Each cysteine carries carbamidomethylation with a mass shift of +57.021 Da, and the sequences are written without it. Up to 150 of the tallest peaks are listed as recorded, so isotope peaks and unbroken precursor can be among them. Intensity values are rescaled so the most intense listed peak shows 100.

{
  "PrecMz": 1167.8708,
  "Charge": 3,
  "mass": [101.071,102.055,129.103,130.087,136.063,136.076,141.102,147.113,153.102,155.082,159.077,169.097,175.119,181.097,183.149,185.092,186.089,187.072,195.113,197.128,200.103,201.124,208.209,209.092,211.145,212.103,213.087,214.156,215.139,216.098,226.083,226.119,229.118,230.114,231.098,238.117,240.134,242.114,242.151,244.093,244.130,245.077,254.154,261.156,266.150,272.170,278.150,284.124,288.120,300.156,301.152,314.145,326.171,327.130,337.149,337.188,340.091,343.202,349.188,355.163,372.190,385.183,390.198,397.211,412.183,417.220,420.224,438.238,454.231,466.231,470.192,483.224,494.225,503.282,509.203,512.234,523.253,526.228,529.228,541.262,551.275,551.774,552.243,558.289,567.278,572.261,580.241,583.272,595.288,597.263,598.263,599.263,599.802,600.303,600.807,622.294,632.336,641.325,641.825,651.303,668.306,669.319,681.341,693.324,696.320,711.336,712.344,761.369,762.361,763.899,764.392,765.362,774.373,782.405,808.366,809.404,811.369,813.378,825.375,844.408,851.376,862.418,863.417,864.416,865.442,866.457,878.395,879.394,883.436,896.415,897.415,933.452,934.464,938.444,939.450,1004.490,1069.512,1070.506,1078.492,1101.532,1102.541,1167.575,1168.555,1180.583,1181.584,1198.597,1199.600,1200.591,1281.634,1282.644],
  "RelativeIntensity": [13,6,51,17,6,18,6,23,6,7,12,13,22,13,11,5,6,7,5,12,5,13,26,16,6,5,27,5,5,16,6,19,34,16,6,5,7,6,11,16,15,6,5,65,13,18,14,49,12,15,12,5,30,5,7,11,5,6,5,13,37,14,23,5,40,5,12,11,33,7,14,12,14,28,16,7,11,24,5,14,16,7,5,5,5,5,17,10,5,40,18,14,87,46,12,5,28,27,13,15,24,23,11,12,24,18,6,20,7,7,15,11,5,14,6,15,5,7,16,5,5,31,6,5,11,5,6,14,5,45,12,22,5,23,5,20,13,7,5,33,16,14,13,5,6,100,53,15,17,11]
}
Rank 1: IDAPDAQNAPLDQSQLTGESAT[+79.9663]PPAATEEIENK (likely) or IDAPDAQNAPLDQSQLTGES[+79.9663]ATPPAATEEIENK (long shot)
The site of the modification is ambiguous.
Marked peaks under the best match:
147.113  y1+
261.156  y2+
390.198  y3+
503.282  y4+
761.369  y6+
862.418  y7+
933.452  y8+
1004.490  y9+
551.275  y10++
1198.597  y11+
599.802  y11++
229.118  b2+
300.156  b3+
397.211  b4+
512.234  b5+
583.272  b6+
711.336  b7+
825.375  b8+
896.415  b9+
129.103  y1-H2O+
130.087  y1-NH3+
244.130  y2-NH3+
372.190  y3-H2O+
844.408  y7-H2O+
1180.583  y11-H2O+
1281.634  y12-H3PO4+
641.325  y12-H3PO4++
494.225  b5-H2O+
693.324  b7-H2O+
878.395  b9-H2O+
201.124  a2+
141.102  int(AP-CO)
159.077  int(TG)
169.097  int(AP)
183.149  int(PL-CO)
185.092  int(PD-CO)
186.089  int(NA)
187.072  int(DA)
195.113  int(PP)
197.128  int(LT-H2O)
200.103  int(AQ)
211.145  int(PL)
213.087  int(PD)
214.156  int(QL-CO)
215.139  int(LT)
216.098  int(QS)
231.098  int(TE)
240.134  int(PAA)
242.151  int(QL)
244.093  int(DQ)
266.150  int(PPA)
284.124  int(DAP)
288.120  int(TGE)
314.145  int(AQN)
326.171  int(PLD)
337.188  int(PPAA)
340.091  int(SAT[+79.9663])
343.202  int(QLT)
355.163  int(APDA)
385.183  int(AQNA)
412.183  int(PDAQ)
438.238  int(PPAAT)
454.231  int(PLDQ)
526.228  int(PDAQN)
541.262  int(PLDQS)
567.278  int(PPAATE)
597.263  int(PDAQNA)
599.263  int(PAATEE)
669.319  int(PLDQSQ)
101.071  imm Q
102.055  imm E
551.774  y10++ isotope
598.263  int(PDAQNA) isotope
600.303  y11++ isotope
600.807  y11++ 2nd isotope
641.825  y12-H3PO4++ isotope
712.344  b7+ isotope
762.361  y6+ isotope
863.417  y7+ isotope
864.416  y7+ 2nd isotope
897.415  b9+ isotope
934.464  y8+ isotope
1181.584  y11-H2O+ isotope
1199.600  y11+ isotope
1200.591  y11+ 2nd isotope
1282.644  y12-H3PO4+ isotope

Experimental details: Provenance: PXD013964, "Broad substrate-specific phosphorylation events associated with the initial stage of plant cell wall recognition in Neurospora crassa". Species sampled: Neurospora crassa. Recorded for this sample: strain: FGSC 2489; genotype: wild type; medium: Vogel's salts, pre-grown on 2% sucrose; treatment: no carbon; time: 1 hour; extract: IMAC phosphopeptide enrichment. Data acquired on Q Exactive.